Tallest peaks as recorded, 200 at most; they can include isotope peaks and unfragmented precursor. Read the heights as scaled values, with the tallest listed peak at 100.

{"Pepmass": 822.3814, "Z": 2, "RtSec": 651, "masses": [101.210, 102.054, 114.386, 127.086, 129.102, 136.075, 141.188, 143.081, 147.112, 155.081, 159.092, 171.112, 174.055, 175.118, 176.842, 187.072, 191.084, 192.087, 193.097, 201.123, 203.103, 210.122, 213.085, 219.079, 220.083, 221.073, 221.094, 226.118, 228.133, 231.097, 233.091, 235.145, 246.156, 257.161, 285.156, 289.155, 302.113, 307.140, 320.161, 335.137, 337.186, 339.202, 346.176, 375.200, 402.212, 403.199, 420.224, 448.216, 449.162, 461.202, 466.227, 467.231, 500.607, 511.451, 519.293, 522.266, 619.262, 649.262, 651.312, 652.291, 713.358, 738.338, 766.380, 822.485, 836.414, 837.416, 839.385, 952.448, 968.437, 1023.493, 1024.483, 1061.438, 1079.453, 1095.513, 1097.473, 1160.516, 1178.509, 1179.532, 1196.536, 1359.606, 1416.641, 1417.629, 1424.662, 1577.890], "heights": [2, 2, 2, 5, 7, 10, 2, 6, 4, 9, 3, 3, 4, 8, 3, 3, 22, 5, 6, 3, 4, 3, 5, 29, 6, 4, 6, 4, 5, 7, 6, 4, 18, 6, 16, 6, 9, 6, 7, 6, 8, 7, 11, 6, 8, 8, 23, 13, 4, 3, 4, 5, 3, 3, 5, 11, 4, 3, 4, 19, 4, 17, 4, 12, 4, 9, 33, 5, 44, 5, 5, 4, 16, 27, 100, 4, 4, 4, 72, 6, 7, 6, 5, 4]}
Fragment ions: 175.118: y1; 246.156: y2; 375.200: y3; 522.266: y4; 651.312: y5; 738.338: y6; 839.385: y7; 968.437: y8; 1097.473: y9; 1196.536: y10; 1359.606: y11; 1416.641: y12; 228.133: b3; 285.156: b4; 448.216: b5; 1079.453: y9-H2O; 1178.509: y10-H2O; 1179.532: y10-NH3; 210.122: b3-H2O; 257.161: a4; 420.224: a5; 171.112: internal GL; 193.097: internal GY-CO; 203.103: internal ET-CO; 213.085: internal ET-H2O; 221.094: internal GY; 231.097: internal ET; 320.161: internal GYV; 102.054: immonium E; 136.075: immonium Y
Proposed peptide: GGLGYVEETSEFEAR, probability 0.99
Mods: none
Monoisotopic mass: 1642.7475 Da
Backbone bonds with an ion: 12 of 14
Stretches of unproven order: G1-L3

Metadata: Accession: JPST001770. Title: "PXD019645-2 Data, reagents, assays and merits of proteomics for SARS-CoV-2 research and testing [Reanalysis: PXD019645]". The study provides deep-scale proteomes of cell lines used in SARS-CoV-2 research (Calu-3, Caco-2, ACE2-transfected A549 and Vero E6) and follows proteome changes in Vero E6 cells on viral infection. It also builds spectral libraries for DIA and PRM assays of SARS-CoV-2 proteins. Enzymatic digestion was performed using trypsin. Acquisition was done on Orbitrap Fusion Lumos.